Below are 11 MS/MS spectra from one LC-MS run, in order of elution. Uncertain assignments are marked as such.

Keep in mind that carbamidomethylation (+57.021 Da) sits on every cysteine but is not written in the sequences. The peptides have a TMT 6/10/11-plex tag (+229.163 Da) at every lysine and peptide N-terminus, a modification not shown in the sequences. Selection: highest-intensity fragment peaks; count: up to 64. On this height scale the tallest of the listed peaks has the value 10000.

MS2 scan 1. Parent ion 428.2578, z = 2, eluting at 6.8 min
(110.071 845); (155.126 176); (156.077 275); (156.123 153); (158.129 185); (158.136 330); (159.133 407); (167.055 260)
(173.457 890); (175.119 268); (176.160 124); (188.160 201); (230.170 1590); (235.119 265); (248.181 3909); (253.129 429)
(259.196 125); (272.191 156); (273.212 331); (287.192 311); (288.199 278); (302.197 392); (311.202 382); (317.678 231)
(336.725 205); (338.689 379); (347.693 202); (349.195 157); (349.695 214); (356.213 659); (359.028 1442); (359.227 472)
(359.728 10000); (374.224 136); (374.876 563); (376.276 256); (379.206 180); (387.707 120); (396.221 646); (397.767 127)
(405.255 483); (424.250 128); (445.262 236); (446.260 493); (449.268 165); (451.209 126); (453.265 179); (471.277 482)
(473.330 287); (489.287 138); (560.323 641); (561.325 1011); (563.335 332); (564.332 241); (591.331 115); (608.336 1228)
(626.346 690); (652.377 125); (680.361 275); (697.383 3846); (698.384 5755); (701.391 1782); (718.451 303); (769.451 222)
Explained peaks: no ion series assigned
Call: unknown

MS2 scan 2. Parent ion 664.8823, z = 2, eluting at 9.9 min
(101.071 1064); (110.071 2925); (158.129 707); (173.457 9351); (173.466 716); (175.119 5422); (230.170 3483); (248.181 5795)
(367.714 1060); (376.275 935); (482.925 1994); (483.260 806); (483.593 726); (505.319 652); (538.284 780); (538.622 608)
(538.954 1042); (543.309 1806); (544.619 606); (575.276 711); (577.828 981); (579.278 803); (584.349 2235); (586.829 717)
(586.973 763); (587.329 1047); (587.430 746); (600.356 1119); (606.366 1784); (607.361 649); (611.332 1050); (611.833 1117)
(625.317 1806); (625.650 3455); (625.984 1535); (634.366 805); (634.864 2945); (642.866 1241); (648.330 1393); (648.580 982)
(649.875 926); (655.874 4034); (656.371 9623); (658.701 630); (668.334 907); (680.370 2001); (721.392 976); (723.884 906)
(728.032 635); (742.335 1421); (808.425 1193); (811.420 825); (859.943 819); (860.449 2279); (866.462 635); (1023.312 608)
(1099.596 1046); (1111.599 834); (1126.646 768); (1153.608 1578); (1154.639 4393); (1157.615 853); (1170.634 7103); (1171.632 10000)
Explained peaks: no ion series assigned
Call: unidentified

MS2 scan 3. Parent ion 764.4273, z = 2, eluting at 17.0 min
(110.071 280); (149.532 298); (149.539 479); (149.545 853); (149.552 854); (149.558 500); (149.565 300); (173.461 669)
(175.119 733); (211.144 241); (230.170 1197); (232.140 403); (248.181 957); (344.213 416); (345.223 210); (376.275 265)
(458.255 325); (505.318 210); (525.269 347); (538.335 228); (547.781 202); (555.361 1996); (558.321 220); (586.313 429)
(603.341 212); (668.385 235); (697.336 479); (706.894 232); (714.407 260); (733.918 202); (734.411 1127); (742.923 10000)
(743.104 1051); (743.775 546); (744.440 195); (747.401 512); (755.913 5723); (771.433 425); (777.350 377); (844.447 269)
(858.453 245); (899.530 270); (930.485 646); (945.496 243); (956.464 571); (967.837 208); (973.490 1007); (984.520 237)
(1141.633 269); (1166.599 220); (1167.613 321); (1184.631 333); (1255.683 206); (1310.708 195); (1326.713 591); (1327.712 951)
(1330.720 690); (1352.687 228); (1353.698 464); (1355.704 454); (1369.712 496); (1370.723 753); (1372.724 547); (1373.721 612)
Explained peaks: no ion series assigned
Call: unassigned

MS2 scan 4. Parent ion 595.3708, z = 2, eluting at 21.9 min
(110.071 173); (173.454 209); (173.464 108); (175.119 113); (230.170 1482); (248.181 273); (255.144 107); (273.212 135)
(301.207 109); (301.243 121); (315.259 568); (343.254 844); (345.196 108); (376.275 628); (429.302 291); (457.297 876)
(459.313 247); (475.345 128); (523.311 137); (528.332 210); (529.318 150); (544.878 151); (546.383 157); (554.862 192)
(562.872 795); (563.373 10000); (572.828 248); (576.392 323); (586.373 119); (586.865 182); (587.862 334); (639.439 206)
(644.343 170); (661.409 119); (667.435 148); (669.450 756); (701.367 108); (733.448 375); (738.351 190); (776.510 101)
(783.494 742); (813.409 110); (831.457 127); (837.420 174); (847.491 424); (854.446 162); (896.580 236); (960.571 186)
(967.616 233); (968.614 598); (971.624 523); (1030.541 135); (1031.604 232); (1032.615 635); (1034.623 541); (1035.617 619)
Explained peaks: no ion series assigned
Call: not identified

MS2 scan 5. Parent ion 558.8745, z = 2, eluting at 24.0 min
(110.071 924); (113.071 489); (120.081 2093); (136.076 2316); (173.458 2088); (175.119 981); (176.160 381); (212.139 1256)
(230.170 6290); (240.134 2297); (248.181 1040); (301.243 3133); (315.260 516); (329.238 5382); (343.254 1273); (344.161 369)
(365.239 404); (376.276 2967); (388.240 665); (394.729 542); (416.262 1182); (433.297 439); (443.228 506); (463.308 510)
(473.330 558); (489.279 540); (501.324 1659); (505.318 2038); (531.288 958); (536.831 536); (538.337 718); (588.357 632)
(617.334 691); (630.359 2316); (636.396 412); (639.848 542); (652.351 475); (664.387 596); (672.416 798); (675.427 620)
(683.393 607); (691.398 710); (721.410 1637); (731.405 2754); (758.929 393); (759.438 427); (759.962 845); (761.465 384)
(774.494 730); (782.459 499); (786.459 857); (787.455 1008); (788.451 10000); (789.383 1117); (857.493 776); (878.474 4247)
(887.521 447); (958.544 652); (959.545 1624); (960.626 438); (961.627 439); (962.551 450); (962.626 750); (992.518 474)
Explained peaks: no ion series assigned
Call: no reliable match

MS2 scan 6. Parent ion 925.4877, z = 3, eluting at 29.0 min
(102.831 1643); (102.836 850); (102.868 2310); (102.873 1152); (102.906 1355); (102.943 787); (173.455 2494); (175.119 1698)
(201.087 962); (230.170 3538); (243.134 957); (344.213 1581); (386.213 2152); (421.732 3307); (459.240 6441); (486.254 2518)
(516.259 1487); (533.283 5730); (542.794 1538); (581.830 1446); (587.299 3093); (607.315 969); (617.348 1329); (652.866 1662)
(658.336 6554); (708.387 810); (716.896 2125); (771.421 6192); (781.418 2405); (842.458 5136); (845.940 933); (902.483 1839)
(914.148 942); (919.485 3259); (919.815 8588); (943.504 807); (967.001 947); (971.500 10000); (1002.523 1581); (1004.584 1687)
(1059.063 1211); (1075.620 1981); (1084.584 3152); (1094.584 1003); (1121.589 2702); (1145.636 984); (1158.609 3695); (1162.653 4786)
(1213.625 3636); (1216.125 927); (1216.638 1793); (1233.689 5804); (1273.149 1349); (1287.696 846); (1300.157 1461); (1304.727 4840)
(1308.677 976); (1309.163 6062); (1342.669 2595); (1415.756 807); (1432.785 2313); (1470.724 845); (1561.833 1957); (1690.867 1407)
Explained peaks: no ion series assigned
Call: not identified

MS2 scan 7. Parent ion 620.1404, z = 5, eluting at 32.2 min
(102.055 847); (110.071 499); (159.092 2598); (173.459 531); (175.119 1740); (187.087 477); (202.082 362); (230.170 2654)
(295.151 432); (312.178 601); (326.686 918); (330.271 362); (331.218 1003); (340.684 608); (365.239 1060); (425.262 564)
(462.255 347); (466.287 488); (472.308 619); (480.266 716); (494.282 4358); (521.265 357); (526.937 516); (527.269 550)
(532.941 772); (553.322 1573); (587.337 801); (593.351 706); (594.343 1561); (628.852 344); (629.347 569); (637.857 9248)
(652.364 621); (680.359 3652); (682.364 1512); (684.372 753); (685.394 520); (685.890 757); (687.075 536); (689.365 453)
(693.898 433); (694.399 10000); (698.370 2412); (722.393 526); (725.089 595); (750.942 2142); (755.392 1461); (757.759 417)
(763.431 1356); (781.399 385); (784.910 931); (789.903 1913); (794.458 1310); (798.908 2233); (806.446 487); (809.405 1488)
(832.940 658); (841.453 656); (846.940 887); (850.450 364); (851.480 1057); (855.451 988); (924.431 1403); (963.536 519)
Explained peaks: no ion series assigned
Call: unidentified

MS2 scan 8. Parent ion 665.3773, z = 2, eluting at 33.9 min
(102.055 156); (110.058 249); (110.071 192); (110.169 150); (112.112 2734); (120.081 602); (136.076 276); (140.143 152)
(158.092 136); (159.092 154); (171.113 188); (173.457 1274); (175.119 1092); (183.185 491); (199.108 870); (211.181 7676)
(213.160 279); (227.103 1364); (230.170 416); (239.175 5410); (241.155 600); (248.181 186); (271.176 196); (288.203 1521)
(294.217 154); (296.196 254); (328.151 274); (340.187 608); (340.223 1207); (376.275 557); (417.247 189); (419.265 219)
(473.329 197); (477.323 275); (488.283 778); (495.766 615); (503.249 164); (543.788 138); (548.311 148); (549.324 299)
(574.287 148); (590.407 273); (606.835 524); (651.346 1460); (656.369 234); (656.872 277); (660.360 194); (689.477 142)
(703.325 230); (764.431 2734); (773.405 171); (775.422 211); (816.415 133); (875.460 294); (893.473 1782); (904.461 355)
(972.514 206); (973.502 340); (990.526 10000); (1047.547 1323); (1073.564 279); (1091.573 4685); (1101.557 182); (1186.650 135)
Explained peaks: no ion series assigned
Call: no peptide assigned
Some peaks fit a peptide that may have been co-isolated: TFAPEEISAMVLTK, charge 3, m/z 665.71; its peaks: y(1) 376.275, y(2) 477.323, b(3) 549.324, y(3) 590.407, y(4) 689.477, b(5) 775.422, b(6) 904.461

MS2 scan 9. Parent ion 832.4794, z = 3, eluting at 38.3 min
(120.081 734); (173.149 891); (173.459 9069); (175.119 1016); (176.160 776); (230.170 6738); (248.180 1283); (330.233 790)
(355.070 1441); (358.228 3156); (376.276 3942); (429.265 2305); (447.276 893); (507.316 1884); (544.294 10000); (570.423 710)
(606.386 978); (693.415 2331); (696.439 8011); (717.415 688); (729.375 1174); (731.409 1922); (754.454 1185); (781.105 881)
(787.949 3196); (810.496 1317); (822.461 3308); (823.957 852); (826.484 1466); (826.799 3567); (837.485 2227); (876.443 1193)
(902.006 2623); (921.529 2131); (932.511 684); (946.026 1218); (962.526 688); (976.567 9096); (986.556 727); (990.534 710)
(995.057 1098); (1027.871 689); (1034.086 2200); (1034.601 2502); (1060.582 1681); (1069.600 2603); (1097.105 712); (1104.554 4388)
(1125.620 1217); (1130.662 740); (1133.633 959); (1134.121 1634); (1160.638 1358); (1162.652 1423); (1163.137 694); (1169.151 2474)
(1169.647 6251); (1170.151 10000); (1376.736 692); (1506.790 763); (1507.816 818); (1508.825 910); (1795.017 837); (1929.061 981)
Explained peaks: no ion series assigned
Call: not identified

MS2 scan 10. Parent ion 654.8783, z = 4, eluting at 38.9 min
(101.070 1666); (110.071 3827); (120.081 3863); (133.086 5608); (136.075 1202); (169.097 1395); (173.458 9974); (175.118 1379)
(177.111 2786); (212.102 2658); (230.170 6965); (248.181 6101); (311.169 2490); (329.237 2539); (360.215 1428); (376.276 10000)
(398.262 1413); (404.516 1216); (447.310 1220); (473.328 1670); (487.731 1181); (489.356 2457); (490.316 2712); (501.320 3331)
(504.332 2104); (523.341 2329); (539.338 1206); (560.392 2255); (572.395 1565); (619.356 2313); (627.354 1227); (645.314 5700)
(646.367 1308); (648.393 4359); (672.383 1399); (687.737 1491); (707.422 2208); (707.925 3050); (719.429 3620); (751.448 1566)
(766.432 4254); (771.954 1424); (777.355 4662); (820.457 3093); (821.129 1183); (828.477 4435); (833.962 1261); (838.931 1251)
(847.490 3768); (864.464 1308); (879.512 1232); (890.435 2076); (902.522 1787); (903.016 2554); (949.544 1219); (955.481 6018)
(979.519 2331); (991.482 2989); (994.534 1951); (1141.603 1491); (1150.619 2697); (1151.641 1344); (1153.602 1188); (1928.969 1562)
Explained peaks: no ion series assigned
Call: no reliable match

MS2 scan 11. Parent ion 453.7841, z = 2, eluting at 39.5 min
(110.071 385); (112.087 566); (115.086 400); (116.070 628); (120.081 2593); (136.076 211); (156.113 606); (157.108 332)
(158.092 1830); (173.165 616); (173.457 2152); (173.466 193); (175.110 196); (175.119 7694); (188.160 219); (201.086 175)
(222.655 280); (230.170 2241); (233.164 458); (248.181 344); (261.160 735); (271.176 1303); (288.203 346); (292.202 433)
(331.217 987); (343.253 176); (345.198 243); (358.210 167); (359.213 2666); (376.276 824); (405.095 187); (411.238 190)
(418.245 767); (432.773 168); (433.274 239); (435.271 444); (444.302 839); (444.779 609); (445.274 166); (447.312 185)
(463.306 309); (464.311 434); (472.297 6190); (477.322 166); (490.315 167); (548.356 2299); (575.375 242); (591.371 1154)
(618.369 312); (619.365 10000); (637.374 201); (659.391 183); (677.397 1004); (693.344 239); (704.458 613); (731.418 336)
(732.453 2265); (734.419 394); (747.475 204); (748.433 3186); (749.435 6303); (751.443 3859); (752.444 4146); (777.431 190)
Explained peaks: no ion series assigned
Call: no reliable match

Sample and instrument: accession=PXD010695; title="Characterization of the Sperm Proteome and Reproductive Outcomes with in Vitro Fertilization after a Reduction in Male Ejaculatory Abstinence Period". Sample organism: Homo sapiens. Sample details: material: sperm from semen; clinical group: normal. The proteins underwent trypsin digestion. Instrument and fragmentation method: Orbitrap Fusion, HCD.